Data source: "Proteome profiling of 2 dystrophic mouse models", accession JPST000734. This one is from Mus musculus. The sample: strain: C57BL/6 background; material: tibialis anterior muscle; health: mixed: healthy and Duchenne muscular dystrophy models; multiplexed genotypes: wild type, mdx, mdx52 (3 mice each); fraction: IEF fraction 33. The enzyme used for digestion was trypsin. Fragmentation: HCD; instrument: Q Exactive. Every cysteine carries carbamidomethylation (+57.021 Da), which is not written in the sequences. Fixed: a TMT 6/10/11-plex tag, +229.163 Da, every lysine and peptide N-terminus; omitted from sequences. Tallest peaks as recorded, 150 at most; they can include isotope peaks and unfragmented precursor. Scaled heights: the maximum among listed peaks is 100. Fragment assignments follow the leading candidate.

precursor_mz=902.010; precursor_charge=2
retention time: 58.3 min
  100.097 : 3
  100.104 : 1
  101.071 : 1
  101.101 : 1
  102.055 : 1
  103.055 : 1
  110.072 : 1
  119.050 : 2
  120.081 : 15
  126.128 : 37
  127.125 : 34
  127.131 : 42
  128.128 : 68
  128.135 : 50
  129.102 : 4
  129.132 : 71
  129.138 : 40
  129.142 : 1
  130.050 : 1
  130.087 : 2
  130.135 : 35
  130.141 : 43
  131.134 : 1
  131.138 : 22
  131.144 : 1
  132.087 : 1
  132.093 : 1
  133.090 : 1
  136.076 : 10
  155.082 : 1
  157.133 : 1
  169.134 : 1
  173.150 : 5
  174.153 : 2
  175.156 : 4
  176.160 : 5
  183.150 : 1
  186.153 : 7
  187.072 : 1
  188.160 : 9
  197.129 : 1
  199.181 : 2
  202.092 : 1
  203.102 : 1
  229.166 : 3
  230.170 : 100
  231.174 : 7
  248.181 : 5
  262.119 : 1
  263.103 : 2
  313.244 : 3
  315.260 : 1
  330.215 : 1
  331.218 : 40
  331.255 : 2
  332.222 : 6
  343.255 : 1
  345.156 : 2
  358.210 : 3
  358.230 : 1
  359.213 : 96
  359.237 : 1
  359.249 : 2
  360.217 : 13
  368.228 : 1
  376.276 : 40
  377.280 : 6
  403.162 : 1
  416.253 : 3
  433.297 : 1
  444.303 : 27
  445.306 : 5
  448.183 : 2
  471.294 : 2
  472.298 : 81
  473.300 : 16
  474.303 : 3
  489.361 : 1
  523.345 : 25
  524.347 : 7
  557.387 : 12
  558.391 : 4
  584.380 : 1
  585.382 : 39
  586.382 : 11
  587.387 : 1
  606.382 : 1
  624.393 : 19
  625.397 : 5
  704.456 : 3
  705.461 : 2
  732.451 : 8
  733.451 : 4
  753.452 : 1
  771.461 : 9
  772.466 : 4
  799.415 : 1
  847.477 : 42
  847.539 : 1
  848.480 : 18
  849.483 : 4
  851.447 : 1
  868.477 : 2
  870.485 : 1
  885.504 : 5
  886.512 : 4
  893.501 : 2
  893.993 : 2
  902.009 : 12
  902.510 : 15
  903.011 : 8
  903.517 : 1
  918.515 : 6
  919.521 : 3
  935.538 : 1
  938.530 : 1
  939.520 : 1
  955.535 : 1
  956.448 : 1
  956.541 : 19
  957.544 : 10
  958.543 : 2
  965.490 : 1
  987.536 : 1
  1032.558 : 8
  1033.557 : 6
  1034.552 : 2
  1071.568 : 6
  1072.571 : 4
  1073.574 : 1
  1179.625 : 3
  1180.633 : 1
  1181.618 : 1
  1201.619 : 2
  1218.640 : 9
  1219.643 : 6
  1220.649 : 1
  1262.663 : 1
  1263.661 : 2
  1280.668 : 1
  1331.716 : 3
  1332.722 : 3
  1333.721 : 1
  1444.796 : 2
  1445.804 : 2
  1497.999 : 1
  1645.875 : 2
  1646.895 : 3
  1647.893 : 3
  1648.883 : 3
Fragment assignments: y1 +K (376.276); y2 +F (523.345); y3 +T (624.393); y4 +F (771.461); y5 +N (885.504); y6 +A (956.541); y7 +D (1071.568); y8 +F (1218.640); y9 +I (1331.716); y10 +L (1444.796); b1 +E (359.213); b2 +L (472.298); b3 +I (585.382); b4 +F (732.451); b5 +D (847.477); b6 +A (918.515); b7 +N (1032.558); b8 +F (1179.625); b9 +T (1280.668); y1-17 (359.249); y3-18 (606.382); y4-18 (753.452); y5-17 (868.477); y6-18 (938.530); y6-17 (939.520); y8-17 (1201.619); b9-18 (1262.663); a1 (331.218); a2 (444.303); a3 (557.387); a4 (704.456); p-17^2+ (893.501); p^2+ (902.009); DA internal (187.072); NF internal (262.119); FD internal (263.103); FDAN internal (448.183); E immonium (102.055); F immonium (120.081); tag ion (230.170); reporter ion (126.128); reporter ion (127.125); reporter ion (127.131); reporter ion (128.128); reporter ion (128.135); reporter ion (129.132); reporter ion (129.138); reporter ion (129.142); reporter ion (130.135); reporter ion (130.141); reporter ion (131.134); reporter ion (131.138); reporter ion (131.144); tag ion M+1 (231.174); a1 M+1 (332.222); b1 M+1 (360.217); y1 M+1 (377.280); a2 M+1 (445.306); b2 M+1 (473.300); b2 M+2 (474.303); y2 M+1 (524.347); a3 M+1 (558.391); b3 M+1 (586.382); b3 M+2 (587.387); y3 M+1 (625.397); a4 M+1 (705.461); b4 M+1 (733.451); y4 M+1 (772.466); b5 M+1 (848.480); b5 M+2 (849.483); y5 M+1 (886.512); p^2+ M+1 (902.510); p^2+ M+2 (903.011); p^2+ M+3 (903.517); b6 M+1 (919.521); y6 M+1 (957.544); y6 M+2 (958.543); b7 M+1 (1033.557); b7 M+2 (1034.552); y7 M+1 (1072.571); y7 M+2 (1073.574); b8 M+1 (1180.633); y8 M+1 (1219.643); y8 M+2 (1220.649); y9 M+1 (1332.722); y9 M+2 (1333.721); y10 M+1 (1445.804)
Candidate peptides:
* ELIFDANFTFK, very strong
Mods: only the fixed ones
Formula: C81[13C]8H133N15[15N]2O22
Share of listed intensity explained: 91%
Bond coverage: 10 of 10
Protein's organism: Mus musculus
Neutral mass: 1802.005 Da
Order not fixed by the main ion series: none